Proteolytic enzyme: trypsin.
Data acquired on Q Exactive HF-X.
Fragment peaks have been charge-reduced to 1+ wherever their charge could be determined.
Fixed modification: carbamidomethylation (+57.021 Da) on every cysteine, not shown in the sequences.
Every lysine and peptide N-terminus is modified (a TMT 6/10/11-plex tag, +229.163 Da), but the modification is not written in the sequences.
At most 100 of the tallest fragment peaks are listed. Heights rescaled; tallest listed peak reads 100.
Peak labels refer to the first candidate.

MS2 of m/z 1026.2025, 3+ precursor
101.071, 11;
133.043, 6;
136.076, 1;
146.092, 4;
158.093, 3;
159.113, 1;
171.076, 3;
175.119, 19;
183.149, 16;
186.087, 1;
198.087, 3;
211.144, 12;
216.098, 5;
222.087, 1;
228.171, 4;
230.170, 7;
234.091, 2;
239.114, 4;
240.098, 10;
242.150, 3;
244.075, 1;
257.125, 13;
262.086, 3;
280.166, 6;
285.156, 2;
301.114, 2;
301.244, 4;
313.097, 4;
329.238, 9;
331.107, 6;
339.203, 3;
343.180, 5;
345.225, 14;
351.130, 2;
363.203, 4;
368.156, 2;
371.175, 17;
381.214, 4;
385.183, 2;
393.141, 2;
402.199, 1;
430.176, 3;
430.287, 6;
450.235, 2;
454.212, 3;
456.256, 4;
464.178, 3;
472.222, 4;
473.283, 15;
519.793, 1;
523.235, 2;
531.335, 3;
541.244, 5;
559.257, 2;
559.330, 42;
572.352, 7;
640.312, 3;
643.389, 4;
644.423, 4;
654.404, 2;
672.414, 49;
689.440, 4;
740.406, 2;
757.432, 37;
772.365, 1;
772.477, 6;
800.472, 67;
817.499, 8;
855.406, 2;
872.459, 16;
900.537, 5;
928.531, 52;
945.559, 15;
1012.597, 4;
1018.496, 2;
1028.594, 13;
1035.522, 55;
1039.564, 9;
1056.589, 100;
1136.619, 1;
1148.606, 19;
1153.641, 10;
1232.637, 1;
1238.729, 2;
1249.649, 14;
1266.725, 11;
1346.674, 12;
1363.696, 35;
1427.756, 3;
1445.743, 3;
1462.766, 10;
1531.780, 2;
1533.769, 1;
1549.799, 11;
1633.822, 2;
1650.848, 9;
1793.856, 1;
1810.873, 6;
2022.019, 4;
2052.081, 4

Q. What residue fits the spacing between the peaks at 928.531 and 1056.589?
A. The peaks are 128.058 apart, matching glutamine (Q) with residue mass 128.059.

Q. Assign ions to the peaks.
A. 175.119 -> y1, 345.225 -> y3, 473.283 -> y4, 572.352 -> y5, 643.389 -> y6, 757.432 -> y7, 872.459 -> y8, 1035.522 -> y9, 1148.606 -> y10, 1249.649 -> y11, 1363.696 -> y12, 1462.766 -> y13, 1549.799 -> y14, 1650.848 -> y15, 1810.873 -> y16, 329.238 -> b1, 430.287 -> b2, 559.330 -> b3, 672.414 -> b4, 800.472 -> b5, 928.531 -> b6, 1056.589 -> b7, 1153.641 -> b8, 1266.725 -> b9, 158.093 -> y1-NH3, 456.256 -> y4-NH3, 740.406 -> y7-NH3, 1018.496 -> y9-NH3, 1232.637 -> y11-NH3, 1346.674 -> y12-NH3, 1445.743 -> y13-NH3, 1531.780 -> y14-H2O, 1633.822 -> y15-NH3, 1793.856 -> y16-NH3, 654.404 -> b4-H2O, 1039.564 -> b7-NH3, 1136.619 -> b8-NH3, 301.244 -> a1, 531.335 -> a3, 644.423 -> a4, 772.477 -> a5, 900.537 -> a6, 1028.594 -> a7, 1238.729 -> a9, 183.149 -> int(PL-CO), 186.087 -> int(NA), 198.087 -> int(NT-H2O), 211.144 -> int(PL), 216.098 -> int(NT), 234.091 -> int(CT-CO), 242.150 -> int(LQ), 244.075 -> int(CT-H2O), 257.125 -> int(QQ), 262.086 -> int(CT), 285.156 -> int(NAV), 301.114 -> int(DNA), 339.203 -> int(QPL), 371.175 -> int(PLC), 385.183 -> int(QQQ), 393.141 -> int(YDN), 402.199 -> int(TSVN), 464.178 -> int(YDNA), 472.222 -> int(PLCT), 559.257 -> int(PLCTS), 101.071 -> imm(Q), 133.043 -> imm(C(cam)), 136.076 -> imm(Y), 230.170 -> tag ion

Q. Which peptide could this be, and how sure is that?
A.
#1 VTELQQQPLCTSVNTIYDNAVQGLR, probability 0.99

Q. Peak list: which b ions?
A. b1, b2, b3, b4, b5, b6, b7, b8 and b9.

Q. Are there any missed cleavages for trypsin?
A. None present.

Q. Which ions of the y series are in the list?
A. y1, y3, y4, y5, y6, y7, y8, y9, y10, y11, y12, y13, y14, y15 and y16.